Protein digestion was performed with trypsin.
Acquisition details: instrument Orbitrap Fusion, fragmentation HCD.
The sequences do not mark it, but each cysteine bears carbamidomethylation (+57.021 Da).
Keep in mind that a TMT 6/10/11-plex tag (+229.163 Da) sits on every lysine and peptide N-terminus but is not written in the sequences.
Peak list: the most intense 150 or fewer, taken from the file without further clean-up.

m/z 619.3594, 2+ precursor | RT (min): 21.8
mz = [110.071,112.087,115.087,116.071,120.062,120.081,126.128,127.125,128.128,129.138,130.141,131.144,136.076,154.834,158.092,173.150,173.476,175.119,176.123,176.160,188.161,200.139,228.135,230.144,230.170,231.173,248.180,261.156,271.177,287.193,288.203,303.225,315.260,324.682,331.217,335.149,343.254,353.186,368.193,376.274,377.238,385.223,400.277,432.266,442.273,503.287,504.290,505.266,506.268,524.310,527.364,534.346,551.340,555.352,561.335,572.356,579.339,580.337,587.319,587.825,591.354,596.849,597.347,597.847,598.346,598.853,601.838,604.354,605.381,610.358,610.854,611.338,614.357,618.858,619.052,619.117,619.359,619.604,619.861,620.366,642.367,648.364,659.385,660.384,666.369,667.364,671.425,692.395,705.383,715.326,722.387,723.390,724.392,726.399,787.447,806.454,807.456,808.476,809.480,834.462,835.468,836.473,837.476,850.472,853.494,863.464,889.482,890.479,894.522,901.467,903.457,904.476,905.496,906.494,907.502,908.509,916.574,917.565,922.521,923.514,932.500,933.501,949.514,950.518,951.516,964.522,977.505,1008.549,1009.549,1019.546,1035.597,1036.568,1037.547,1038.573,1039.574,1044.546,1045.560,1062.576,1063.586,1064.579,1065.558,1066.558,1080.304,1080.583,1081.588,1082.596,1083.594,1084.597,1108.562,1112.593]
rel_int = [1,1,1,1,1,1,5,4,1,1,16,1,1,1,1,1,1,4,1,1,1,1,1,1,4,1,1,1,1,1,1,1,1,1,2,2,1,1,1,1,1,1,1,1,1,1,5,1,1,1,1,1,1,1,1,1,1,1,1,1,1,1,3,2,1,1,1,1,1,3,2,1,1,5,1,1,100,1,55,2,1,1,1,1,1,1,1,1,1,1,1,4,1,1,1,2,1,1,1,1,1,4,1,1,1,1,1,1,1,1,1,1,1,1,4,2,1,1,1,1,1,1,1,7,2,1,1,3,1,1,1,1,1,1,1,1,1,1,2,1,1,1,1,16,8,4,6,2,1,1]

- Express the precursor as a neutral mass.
  1236.704 Da, calculated as (m/z − 1.00728) × 2.

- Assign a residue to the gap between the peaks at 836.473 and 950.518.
  The spacing of 114.045 matches asparagine (N), whose residue mass is 114.043.

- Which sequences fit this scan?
  1. TTFSGLNIR (confidence 99%)

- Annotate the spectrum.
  {"175.119": "y1", "288.203": "y2", "572.356": "y5", "659.385": "y6", "806.454": "y7", "907.502": "y8", "331.217": "b1", "432.266": "b2", "579.339": "b3", "666.369": "b4", "723.390": "b5", "836.473": "b6", "950.518": "b7", "158.092": "y1-NH3", "271.177": "y2-NH3", "385.223": "y3-NH3", "889.482": "y8-H2O", "890.479": "y8-NH3", "648.364": "b4-H2O", "705.383": "b5-H2O", "932.500": "b7-H2O", "303.225": "a1", "551.340": "a3", "808.476": "a6", "922.521": "a7", "610.358": "prec-H2O++", "619.359": "prec++", "112.087": "Imm-R-NH3", "120.081": "Imm-F", "230.170": "tag ion", "126.128": "reporter", "127.125": "reporter", "128.128": "reporter", "129.138": "reporter", "130.141": "reporter", "131.144": "reporter", "176.123": "y1 iso1", "231.173": "tag ion iso1", "580.337": "b3 iso1", "610.854": "prec-H2O++ iso1", "619.861": "prec++ iso1", "620.366": "prec++ iso2", "660.384": "y6 iso1", "724.392": "b5 iso1", "807.456": "y7 iso1", "809.480": "a6 iso1", "837.476": "b6 iso1", "908.509": "y8 iso1", "933.501": "b7-H2O iso1", "951.516": "b7 iso1"}

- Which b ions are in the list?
  b1, b2, b3, b4, b5, b6 and b7.

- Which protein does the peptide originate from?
  FAS1 domain-containing protein (CHLRE_09g393450v5, A0A2K3DDB9), residues 74 to 82; the same sequence is also encoded elsewhere (other genes: 1).

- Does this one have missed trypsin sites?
  None present.